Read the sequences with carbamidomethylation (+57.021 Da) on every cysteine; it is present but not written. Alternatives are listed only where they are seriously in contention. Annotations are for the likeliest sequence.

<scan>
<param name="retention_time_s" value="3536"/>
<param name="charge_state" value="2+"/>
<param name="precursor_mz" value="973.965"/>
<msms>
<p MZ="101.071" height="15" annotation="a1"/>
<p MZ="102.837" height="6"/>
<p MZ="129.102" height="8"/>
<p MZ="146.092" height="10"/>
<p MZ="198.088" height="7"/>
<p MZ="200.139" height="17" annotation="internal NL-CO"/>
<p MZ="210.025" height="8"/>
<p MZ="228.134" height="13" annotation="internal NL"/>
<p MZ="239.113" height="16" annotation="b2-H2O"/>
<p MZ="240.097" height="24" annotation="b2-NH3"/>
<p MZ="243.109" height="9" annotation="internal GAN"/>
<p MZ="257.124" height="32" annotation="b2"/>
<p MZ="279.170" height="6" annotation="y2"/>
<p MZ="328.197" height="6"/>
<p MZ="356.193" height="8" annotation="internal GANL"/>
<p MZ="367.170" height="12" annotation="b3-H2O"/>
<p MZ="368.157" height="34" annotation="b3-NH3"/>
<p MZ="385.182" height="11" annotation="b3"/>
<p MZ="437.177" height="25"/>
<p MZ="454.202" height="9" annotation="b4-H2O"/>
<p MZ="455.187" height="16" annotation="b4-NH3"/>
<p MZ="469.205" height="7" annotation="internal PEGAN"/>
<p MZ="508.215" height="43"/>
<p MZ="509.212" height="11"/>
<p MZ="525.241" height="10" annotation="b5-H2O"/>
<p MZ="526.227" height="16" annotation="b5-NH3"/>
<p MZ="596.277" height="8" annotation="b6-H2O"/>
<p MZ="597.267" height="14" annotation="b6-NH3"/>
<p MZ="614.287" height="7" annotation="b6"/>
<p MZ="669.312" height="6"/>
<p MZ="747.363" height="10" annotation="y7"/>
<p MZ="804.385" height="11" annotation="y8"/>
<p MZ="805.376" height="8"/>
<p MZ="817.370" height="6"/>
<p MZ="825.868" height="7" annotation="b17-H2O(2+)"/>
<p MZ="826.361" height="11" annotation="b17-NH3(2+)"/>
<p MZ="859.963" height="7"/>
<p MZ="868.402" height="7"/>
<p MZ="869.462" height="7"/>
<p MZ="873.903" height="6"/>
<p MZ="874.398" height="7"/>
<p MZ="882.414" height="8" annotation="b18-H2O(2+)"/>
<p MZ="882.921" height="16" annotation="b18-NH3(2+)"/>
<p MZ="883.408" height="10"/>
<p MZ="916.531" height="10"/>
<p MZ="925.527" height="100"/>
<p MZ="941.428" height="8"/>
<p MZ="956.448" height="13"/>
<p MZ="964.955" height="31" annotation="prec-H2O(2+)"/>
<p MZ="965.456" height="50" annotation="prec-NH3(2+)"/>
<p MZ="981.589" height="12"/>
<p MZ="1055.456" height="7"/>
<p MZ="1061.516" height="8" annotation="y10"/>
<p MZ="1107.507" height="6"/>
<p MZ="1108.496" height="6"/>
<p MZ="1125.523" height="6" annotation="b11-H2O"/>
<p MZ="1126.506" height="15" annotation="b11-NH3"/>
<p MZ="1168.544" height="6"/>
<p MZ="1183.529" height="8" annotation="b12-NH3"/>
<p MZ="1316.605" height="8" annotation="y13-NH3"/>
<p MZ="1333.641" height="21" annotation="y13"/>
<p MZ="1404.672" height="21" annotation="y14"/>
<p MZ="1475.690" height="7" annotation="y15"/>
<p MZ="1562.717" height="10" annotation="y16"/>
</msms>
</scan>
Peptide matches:
1. QQQSAAGSQKEGPEGANLF, 0.99
From protein: CUGBP Elav-like family member 2 (CELF2, O95319)
Measured neutral mass: 1945.915 Da
Order not fixed by the main ion series: G7-Q9, K10-E11, P13-N17, L18-F19

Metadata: The sample originates from Homo sapiens. Sarkosyl-insoluble filaments were extracted from cortex of individuals with FTLD-TDP Type C and analysed by chymotryptic peptide mass spectrometry. The aim was to identify the proteins that make up the filaments, including ANXA11 together with TDP-43. Runs are STAGE-tip peptide fractions from two individuals. The sample: material: prefrontal cortex, sarkosyl-insoluble filament extract; clinical group: FTLD-TDP type C; extract: sarkosyl-insoluble, chymotrypsin digest; fraction: 2. Proteolysis was carried out with chymotrypsin. Mass spectrometer Q Exactive Plus, fragmentation HCD.